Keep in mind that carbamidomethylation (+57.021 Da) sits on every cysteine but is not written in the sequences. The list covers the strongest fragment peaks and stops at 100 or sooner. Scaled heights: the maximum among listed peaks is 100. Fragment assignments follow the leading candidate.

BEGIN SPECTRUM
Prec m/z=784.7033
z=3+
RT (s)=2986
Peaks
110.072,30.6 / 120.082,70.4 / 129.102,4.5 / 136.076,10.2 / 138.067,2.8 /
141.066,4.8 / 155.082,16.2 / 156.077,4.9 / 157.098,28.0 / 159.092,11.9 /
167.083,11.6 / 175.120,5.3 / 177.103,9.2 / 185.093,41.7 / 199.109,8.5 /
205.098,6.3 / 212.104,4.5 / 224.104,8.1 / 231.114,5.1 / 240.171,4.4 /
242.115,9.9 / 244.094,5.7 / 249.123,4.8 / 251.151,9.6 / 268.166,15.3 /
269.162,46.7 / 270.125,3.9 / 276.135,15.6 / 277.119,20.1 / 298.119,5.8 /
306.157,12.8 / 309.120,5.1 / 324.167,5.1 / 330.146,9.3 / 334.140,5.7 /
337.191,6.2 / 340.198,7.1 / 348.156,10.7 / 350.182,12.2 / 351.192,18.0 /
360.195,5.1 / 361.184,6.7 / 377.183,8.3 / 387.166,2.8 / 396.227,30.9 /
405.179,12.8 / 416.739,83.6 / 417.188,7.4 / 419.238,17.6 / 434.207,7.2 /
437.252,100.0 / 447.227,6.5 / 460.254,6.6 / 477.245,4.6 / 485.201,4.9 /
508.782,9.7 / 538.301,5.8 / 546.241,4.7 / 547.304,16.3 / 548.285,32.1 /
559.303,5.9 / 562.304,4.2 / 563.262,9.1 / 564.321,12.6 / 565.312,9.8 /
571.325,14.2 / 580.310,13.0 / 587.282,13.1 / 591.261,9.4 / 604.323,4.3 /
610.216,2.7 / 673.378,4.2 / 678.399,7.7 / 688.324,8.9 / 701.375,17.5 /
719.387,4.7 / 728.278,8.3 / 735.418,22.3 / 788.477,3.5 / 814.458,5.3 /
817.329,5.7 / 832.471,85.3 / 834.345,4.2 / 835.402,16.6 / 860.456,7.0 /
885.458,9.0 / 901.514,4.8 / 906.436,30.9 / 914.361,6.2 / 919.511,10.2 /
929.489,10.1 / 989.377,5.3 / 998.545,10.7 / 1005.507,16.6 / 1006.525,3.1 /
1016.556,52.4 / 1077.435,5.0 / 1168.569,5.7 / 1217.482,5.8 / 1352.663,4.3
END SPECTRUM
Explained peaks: 269.162 y2+ +HL, 340.198 y3+ +A, 437.252 y4+ +P, 565.312 y5+ +Q, 678.399 y6+ +L, 735.418 y7+ +G, 832.471 y8+ +P, 416.739 y8++, 919.511 y9+ +S, 460.254 y9++, 1016.556 y10+ +P, 508.782 y10++, 559.303 y11++ +T, 276.135 b3+ +AGF, 405.179 b4+ +E, 591.261 b5+ +W, 834.345 b7+ +NE, 1077.435 b10+ +DGA, 251.151 y2-H2O+, 419.238 y4-H2O+, 548.285 y5-NH3+, 998.545 y10-H2O+, 387.166 b4-H2O+, 1217.482 b12-H2O+, 377.183 a4+, 563.262 a5+, 155.082 PG internal, 157.098 PS-CO internal, 167.083 PS-H2O internal, 177.103 GF-CO internal, 185.093 PS internal, 199.109 TP internal, 205.098 GF internal, 224.104 SPG-H2O internal, 242.115 SPG internal, 244.094 NE internal, 249.123 FE-CO internal, 268.166 PGL internal, 277.119 FE internal, 306.157 PAH internal, 334.140 GFE internal, 396.227 PGLQ internal, 580.310 PSPGLQ internal, 110.072 imm. H, 120.082 imm. F, 159.092 imm. W
Candidate peptides:
1. AGFEWNEDGAGTTPSPGLQPAHL, 0.99
PTMs: none
Monoisotopic mass: 2351.0818 Da
Error: +2.6 ppm
From protein: Pigment epithelium-derived factor (SERPINF1, P36955)
Protein positions: 360-382

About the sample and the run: Sampled organism(s): Homo sapiens. How were the ions fragmented? By HCD.